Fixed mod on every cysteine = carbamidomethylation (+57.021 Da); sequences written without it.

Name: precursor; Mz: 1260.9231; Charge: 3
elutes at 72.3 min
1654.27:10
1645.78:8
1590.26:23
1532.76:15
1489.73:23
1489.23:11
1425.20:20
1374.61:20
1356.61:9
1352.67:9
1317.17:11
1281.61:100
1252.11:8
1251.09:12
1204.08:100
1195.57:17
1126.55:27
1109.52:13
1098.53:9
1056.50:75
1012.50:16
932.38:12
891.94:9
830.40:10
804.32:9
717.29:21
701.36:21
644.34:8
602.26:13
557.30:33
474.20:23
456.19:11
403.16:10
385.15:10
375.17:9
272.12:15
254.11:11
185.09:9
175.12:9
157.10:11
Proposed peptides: {"SPSMAQDSGASELLPNGDLEKRSEPQPEEGSPAGGQK": "firm, 99%"}
Modifications: none; Chemical formula: C155H250N46O62S; Monoisotopic mass: 3779.7544 Da; Intensity explained: 88%; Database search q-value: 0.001; Protein: DNA (cytosine-5)-methyltransferase 3A (DNMT3A, Q9Y6K1); Location: 75-111; Protein's organism: Homo sapiens; Observed mass: 3779.747 Da; Residues whose order the peaks leave open: S1-P2, G9-A10, S11-E12, P15-N16, G17-D18, L19-E24, P25-Q26, P27-E28, P32-K37
Fragment matches:
m/z 1204.08: y23^2
m/z 1281.61: y13
m/z 1056.50: y11
m/z 557.30: y6
m/z 1590.26: y31^2
m/z 474.20: b5
m/z 1489.73: y29^2+i
m/z 701.36: y8
m/z 717.29: b7
m/z 1425.20: y27^2
m/z 1374.61: b14
m/z 1195.57: y23-17^2
m/z 1012.50: y19^2
m/z 272.12: b3
m/z 602.26: b6
m/z 932.38: b10
m/z 1317.17: y25^2
m/z 157.10: a2
m/z 254.11: b3-18
m/z 456.19: b5-18
m/z 1489.23: y29^2
m/z 830.40: y9
m/z 403.16: b4
m/z 385.15: b4-18
m/z 1654.27: y32^2
m/z 1356.61: b14-18
m/z 804.32: b8
m/z 375.17: a4
m/z 1098.53: y21^2
m/z 185.09: b2
m/z 1252.11: y24-17^2
m/z 644.34: y7
m/z 1645.78: y32-17^2

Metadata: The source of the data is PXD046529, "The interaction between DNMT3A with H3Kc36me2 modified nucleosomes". The specimen is from Homo sapiens. Cross-linking mass spectrometry of recombinant DNMT3A1 (residues 1-427) bound to H3Kc36me2-modified nucleosomes, to map the interfaces between the methyltransferase and the nucleosome. All runs come from one cross-linked complex and are repeat injections or replicates, with no condition groups. Experimental condition: material: recombinant DNMT3A1 (1-427) in complex with H3Kc36me2 nucleosomes; treatment: EDC/sulfo-NHS cross-linking; extract: gel bands above DNMT3A1 1-427, tryptic digest. Proteins were proteolysed with trypsin. Which instrument? Orbitrap Fusion Lumos.